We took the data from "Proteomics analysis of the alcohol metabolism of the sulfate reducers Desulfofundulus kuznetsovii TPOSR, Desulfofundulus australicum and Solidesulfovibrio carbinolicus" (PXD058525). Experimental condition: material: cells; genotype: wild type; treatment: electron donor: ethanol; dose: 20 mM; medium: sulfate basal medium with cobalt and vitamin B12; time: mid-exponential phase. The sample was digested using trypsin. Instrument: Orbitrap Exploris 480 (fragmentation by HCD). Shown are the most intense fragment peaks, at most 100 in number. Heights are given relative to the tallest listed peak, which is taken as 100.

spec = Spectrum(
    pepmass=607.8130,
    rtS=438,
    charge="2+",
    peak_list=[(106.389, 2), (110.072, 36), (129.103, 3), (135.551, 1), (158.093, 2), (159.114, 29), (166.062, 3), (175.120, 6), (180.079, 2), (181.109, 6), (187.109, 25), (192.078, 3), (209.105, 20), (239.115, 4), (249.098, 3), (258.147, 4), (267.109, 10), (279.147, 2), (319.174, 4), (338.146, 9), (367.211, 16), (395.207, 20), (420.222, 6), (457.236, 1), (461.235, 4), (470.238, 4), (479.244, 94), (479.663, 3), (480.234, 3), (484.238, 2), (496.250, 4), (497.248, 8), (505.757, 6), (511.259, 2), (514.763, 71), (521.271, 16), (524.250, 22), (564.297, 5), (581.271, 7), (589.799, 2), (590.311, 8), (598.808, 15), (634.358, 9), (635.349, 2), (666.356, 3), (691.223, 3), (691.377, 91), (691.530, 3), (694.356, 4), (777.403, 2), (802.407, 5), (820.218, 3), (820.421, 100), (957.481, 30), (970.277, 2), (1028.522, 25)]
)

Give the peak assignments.
175.120 is y1; 319.174 is y3; 420.222 is y4; 521.271 is y5; 634.358 is y6; 691.377 is y7; 820.421 is y8; 957.481 is y9; 479.244 is y9^2; 1028.522 is y10; 514.763 is y10^2; 564.297 is y11^2; 187.109 is b2; 258.147 is b3; 395.207 is b4; 524.250 is b5; 581.271 is b6; 694.356 is b7; 158.093 is y1-NH3; 802.407 is y8-H2O; 470.238 is y9-H2O^2; 505.757 is y10-H2O^2; 159.114 is a2; 367.211 is a4; 496.250 is a5; 666.356 is a7; 598.808 is parent-H2O^2; 181.109 is int AH-CO; 209.105 is int AH; 239.115 is int HE-CO; 249.098 is int HE-H2O; 267.109 is int HE; 338.146 is int AHE; 110.072 is immonium H

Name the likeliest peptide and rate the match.
SVAHEGLTTGSR
Estimated confidence: 0.99

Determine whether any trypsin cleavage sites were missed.
The peptide contains none.

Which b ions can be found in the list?
b2, b3, b4, b5, b6 and b7.